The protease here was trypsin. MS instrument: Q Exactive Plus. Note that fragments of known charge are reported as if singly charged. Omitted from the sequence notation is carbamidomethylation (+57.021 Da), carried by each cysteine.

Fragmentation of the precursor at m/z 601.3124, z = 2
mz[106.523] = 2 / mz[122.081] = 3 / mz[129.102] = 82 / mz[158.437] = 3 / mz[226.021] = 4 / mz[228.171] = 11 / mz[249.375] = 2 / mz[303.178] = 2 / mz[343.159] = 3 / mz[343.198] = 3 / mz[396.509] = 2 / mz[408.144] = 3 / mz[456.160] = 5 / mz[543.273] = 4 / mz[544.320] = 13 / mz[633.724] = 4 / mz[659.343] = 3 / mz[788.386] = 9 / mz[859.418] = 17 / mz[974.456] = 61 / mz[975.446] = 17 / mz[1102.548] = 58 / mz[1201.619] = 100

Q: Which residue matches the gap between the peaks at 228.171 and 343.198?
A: Spacing 115.027 -> aspartate (D), residue mass 115.027.

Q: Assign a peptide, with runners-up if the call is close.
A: VKDAEDQLGAR (prob. 99%)

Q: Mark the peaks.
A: 303.178 = y3, 544.320 = y5, 659.343 = y6, 788.386 = y7, 859.418 = y8, 974.456 = y9, 1102.548 = y10, 228.171 = b2, 343.198 = b3, 543.273 = b5, 1201.619 = precursor